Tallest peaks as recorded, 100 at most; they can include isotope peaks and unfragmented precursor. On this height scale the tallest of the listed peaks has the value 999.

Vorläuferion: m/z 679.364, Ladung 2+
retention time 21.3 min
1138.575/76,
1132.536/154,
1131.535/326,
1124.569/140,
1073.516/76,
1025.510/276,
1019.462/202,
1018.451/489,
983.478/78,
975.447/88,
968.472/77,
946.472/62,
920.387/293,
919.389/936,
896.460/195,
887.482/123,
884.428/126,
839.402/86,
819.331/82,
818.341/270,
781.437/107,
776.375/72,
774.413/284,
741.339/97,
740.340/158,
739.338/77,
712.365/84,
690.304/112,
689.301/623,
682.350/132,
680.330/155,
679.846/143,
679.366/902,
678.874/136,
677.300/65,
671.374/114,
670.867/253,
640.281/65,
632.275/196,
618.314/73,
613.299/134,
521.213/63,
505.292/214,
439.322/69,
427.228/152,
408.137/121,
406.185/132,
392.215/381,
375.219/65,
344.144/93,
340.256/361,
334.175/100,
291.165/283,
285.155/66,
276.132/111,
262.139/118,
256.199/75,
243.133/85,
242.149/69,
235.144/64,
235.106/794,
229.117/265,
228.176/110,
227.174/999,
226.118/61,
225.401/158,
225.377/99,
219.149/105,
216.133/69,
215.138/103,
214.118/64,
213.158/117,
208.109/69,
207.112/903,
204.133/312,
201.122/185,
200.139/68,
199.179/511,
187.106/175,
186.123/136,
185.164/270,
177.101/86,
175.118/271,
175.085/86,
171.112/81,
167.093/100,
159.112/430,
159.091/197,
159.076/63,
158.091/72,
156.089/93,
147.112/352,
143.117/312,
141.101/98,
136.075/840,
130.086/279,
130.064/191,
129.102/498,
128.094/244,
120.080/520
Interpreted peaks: 175.12 = y1, 406.19 = y3, 632.28 = y5, 689.30 = y6, 818.34 = y7, 919.39 = y8, 1018.45 = y9, 1131.54 = y10, 227.17 = b2, 340.26 = b3, 439.32 = b4, 158.09 = y1-NH3, 199.18 = a2, 228.18 = b2 iso1, 690.30 = y6 iso1, 920.39 = y8 iso1, 1019.46 = y9 iso1, 1132.54 = y10 iso1
Leading candidate: LLLVTEGPEGC(+71.04)R - favoured, 75% / something unlisted - outside chance, 25%

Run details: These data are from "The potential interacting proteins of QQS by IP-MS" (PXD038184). Sample organism: Arabidopsis thaliana. Sample conditions: material: anthers; time: flower stage 12-15; extract: immunoprecipitate. Proteolytic enzyme: trypsin. The fragmentation method was HCD, and the measurements were made on LTQ.